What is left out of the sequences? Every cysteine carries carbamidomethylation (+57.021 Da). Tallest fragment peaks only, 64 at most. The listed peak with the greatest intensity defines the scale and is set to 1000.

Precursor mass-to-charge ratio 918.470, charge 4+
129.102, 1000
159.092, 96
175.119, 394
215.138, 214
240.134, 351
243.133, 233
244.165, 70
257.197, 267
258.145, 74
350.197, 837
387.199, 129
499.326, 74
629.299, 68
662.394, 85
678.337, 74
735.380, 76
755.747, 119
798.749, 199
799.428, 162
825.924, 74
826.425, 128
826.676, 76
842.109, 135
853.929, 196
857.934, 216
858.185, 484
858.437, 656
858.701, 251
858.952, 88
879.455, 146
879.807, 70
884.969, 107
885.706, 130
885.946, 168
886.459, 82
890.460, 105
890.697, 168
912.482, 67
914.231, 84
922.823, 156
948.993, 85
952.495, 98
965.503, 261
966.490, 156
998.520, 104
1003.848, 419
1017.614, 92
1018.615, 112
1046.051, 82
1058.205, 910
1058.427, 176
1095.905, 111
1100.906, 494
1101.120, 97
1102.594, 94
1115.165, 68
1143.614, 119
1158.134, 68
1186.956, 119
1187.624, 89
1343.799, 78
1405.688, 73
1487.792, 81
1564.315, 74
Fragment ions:
- imm(W), 159.092
- y1, 175.119
- a2, 215.138
- b2, 243.133
- y6++, 350.197
- y3, 387.199
- b4, 499.326
- b5, 662.394
- y12++, 678.337
- y19+++, 755.747
- y20+++, 798.749
- y27++++, 825.924
- y22+++, 879.455
- p-NH3++++, 914.231
- y16++, 948.993
- b15++, 952.495
- y24+++, 965.503
- y17++, 998.520
- y25+++, 1003.848
- y18-H2O++, 1046.051
- y26+++, 1058.205
- y27+++, 1100.906
Suggested sequence: IEKKYDEELEERLVEWIIVQCGPDVGRPDR
How sure: 90%
Elemental formula: C161H256N44O52S
Intensity explained: 43%
Cleavages seen: 15 of 29
Taxon: Homo sapiens
Residues whose order the peaks leave open: I1-E2, L9-E10, R12-L13, W16-I18, V19-D24, V25-R27, P28-D29

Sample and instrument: Sample species: Homo sapiens. Sample conditions: clinical group: histologically normal; time: fetal; material: gut; extract: basic reversed-phase peptide fractionation; method: basic reversed-phase fractionation, LTQ Orbitrap Elite; fraction: 20. Enzyme: trypsin. Frag. method: HCD.